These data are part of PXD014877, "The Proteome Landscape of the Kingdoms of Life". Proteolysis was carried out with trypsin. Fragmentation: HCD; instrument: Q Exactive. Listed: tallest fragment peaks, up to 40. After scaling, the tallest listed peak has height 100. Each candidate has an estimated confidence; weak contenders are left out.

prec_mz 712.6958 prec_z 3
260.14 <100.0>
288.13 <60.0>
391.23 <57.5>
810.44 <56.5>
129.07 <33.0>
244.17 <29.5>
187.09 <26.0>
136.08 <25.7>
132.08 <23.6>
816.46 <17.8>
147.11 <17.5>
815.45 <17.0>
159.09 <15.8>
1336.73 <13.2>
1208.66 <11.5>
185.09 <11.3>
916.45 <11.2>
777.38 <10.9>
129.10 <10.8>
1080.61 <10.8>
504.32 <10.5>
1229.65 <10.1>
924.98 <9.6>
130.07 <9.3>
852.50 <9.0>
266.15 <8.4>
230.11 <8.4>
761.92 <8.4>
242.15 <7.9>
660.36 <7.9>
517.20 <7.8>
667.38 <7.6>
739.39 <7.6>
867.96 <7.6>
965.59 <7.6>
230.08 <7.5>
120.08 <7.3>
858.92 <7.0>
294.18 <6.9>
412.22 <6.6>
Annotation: 147.11: y1 +K; 294.18: y2 +F; 391.23: y3 +P; 504.32: y4 +L; 667.38: y5 +Y; 852.50: y6 +K(cam); 1080.61: y8 +DI; 1208.66: y9 +Q; 1336.73: y10 +Q; 761.92: y12^2 +SV; 810.44: y13^2 +P; 867.96: y14^2 +D; 924.98: y15^2 +N; 288.13: b2 +TW; 517.20: b4 +ND; 129.10: y1-18; 660.36: y10-17^2; 260.14: a2; 185.09: int PS; 230.08: int ND; 412.22: int PSVQ; 120.08: imm F; 136.08: imm Y; 159.09: imm W
Match: TWNDPSVQQDIK(cam)YLPFK
Confidence in the match: strong, 90%
Molecular formula: C99H146N24O29; Monoisotopic mass: 2135.0688 Da; Error: -1.5 ppm; Explained intensity: 67%; Bond coverage: 13 of 16; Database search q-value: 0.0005; Protein: Endoplasmic reticulum chaperone BiP (HSPA5, Q90593); Protein positions: 100-116; Taxon: Gallus gallus; Observed mass: 2135.066 Da; Residues the ladder does not order: T1-W2, S6-V7, D10-I11